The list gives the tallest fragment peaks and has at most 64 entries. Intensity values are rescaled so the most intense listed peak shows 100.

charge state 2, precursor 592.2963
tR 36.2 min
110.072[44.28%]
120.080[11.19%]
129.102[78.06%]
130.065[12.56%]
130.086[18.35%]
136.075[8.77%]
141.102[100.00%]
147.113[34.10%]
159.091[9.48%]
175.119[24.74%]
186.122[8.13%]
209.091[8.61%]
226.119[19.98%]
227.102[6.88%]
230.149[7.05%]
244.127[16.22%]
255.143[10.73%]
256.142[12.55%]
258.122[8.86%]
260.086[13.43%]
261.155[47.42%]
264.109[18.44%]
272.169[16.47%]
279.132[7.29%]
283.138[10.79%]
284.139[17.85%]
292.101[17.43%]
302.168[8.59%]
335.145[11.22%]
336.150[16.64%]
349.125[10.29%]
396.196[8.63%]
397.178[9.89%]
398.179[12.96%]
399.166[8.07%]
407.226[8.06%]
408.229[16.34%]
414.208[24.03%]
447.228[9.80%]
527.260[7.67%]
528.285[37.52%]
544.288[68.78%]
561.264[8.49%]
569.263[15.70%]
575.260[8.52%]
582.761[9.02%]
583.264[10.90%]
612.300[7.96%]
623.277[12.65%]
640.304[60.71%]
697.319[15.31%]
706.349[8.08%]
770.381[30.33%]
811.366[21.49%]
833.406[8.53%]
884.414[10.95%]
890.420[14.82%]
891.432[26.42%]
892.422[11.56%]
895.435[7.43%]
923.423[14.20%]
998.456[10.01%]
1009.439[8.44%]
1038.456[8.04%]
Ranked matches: {"K[+57.0215]NNPEPWNK": "medium, 80%", "[+57.0215]-KNNPEPWNK": "very low, 10%"}
Too few site-determining ions to place the modification firmly.
Organism: Mus musculus
Annotated peaks, taking the likeliest candidate: 129.102: y_1-18; 130.086: y_1-17; 147.113: y_1; 159.091: W immonium; 244.127: y_2-17; 261.155: y_2; 272.169: a_2; 283.138: b_2-17; 396.196: b_3-18; 397.178: b_3-17; 398.179: int. PWN; 414.208: b_3; 447.228: y_3; 527.260: y_4-17; 544.288: y_4; 623.277: b_5-17; 640.304: b_5; 770.381: y_6; 884.414: y_7; 895.435: a_7; 923.423: b_7; 998.456: y_8

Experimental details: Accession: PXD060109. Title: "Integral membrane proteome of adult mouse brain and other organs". The sample was prepared from Mus musculus. Digestion of the proteins employed trypsin.